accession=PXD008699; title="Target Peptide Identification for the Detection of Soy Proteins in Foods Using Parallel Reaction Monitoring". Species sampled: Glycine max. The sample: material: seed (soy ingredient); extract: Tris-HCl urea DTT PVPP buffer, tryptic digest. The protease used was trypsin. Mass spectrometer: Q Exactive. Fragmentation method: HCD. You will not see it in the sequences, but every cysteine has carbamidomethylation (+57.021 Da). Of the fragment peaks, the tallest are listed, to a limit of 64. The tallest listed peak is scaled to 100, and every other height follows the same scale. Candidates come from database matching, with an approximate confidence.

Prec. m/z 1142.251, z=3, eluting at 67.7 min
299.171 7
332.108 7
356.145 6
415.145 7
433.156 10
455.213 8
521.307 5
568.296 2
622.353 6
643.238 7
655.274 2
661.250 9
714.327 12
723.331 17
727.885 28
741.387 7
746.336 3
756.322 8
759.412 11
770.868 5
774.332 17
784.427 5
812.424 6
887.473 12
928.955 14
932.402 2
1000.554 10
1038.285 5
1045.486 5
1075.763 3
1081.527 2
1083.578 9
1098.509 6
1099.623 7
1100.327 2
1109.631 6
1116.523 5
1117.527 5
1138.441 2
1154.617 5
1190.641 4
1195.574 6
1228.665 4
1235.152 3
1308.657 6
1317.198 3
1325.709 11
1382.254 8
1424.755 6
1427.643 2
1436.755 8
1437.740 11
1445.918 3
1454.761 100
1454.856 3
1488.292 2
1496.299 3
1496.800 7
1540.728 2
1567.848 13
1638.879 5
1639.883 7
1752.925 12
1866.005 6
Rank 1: TN(+0.98)DTPMIGTLAGANSLLNALPEEVIQHTFNLK selected as M+1
Confidence: 90%
Other possibilities: none
Calculated mass: 3422.7392 Da; Explained intensity: 76%; Protein: Glycinin G1 (GY1, P04776); Protein positions: 436-467; Order not shown by the fragments: T1-D3, P5-M6, G8-T9, G12-L16, P21-E22, F29-K32
Peak assignments:
- y4, 521.307
- y5, 622.353
- y6, 759.412
- y7, 887.473
- y8, 1000.554
- y9, 1099.623
- y10, 1228.665
- y12, 1454.761
- y12^2, 727.885
- y13, 1567.848
- y13^2, 784.427
- y14, 1638.879
- y15, 1752.925
- y16, 1866.005
- y21^2, 1154.617
- y25^2, 1325.709
- y26^2, 1382.254
- y28^2, 1496.299
- b3, 332.108
- b4, 433.156
- b6, 661.250
- b7, 774.332
- b9, 932.402
- b10, 1045.486
- b11, 1116.523
- y12-18, 1436.755
- y12-17, 1437.740
- y25-17^2, 1317.198
- b4-18, 415.145
- b6-18, 643.238
- b7-18, 756.322
- b11-18, 1098.509
- b15-18, 1427.643
- b16-18, 1540.728
- a7, 746.336
- int LNA, 299.171
- int PEE, 356.145
- int PEEV, 455.213
- int PEEVI, 568.296
- b11 isotope, 1117.527
- y28^2 isotope, 1496.800
- y14 isotope, 1639.883